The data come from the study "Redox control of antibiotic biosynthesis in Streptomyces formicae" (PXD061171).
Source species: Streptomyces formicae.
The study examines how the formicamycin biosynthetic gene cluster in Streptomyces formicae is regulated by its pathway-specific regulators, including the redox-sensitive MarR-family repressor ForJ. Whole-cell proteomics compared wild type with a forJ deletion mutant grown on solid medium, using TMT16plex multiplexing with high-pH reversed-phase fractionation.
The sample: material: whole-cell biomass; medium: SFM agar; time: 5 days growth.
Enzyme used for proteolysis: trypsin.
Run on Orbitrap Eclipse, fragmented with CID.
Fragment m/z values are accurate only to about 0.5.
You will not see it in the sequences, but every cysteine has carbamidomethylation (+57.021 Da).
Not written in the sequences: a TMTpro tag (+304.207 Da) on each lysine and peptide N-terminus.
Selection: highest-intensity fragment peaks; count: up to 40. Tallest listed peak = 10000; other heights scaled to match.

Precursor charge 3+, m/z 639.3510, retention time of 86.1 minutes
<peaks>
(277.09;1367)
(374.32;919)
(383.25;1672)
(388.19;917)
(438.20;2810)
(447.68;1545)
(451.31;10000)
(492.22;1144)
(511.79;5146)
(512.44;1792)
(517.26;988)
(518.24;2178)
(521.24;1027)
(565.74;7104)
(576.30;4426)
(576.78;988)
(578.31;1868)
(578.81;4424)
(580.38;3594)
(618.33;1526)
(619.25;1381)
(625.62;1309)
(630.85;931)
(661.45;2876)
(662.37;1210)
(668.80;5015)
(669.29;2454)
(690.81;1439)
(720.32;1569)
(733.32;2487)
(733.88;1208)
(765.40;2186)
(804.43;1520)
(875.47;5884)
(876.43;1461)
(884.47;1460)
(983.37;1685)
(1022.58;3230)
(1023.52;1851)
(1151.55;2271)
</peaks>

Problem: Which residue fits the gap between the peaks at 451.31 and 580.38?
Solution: They sit 129.07 apart, and that matches glutamate (E) (residue mass 129.04).

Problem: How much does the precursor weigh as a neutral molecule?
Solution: 1915.031 Da, where the mass equals 3 times (m/z − 1.00728).

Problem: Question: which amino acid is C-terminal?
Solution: Lysine, symbol K.

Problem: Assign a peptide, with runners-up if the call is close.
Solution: ALEWAFEQGEK [0.99]

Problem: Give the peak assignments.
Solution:
451.31 → y1
580.38 → y2
765.40 → y4
383.25 → y4 2+
447.68 → y5 2+
521.24 → y6 2+
618.33 → b3
804.43 → b4
875.47 → b5
438.20 → b5 2+
1022.58 → b6
511.79 → b6 2+
1151.55 → b7
576.30 → b7 2+
668.80 → b9 2+
733.32 → b10 2+
876.43 → b5 iso1
1023.52 → b6 iso1

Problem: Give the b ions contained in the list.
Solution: b3, b4, b5, b6, b7, b9 and b10.

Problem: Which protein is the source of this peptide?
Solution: Quinolinate synthase (nadA, A0A291Q6P4), residues 191 to 201.

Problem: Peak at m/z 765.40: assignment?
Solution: m/z 765.40 is due to y4, that is, the last 4 residues (QGEK), charge 1+.

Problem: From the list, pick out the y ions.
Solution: y1, y2, y4, y5 and y6.